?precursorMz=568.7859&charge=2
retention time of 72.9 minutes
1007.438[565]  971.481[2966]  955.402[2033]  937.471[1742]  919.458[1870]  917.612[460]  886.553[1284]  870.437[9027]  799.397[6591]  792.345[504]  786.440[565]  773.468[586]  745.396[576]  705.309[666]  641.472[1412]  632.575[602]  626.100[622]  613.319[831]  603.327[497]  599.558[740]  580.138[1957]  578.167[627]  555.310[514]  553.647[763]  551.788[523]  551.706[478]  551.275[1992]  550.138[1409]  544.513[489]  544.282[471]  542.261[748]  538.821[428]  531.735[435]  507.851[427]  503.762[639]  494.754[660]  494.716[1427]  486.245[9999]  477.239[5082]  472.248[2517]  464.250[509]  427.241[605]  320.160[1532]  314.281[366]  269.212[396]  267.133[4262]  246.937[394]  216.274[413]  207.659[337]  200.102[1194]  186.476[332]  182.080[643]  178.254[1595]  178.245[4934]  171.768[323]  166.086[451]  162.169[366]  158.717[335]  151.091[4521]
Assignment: AQARWWATF (99%)
Chemical formula: C55H73N15O12
Theoretical neutral mass: 1135.5563 Da
Precursor error: +0.8 ppm
Explained intensity: 52%
Bond coverage: 6 of 8
From protein: Sphingomyelin phosphodiesterase 2 (SMPD2, O60906)
Species: Homo sapiens
Order not shown by the fragments: A1-Q2, A3-R4
Assignments: 166.086 -> y1, 200.102 -> b2, 267.133 -> y2, 320.160 -> y3-H2O, 427.241 -> b4, 477.239 -> b8-H2O++, 486.245 -> b8++, 613.319 -> b5, 799.397 -> b6, 870.437 -> b7, 919.458 -> y7-H2O, 937.471 -> y7, 971.481 -> b8

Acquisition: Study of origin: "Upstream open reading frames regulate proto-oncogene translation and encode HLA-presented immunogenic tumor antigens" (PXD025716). Sample origin: Homo sapiens. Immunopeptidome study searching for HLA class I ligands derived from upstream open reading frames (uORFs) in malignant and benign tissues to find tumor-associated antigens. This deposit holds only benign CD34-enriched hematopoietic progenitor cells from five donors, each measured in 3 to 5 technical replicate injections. Experimental condition: material: CD34-enriched hematopoietic progenitor cells from mobilized blood; clinical group: benign (no hematological malignancy); extract: HLA class I peptides (W6/32 immunoaffinity); method: nano-LC-MS/MS, Orbitrap Fusion Lumos, CID, positive. Enzyme field: none; sample not digested. Dissociation method: CID.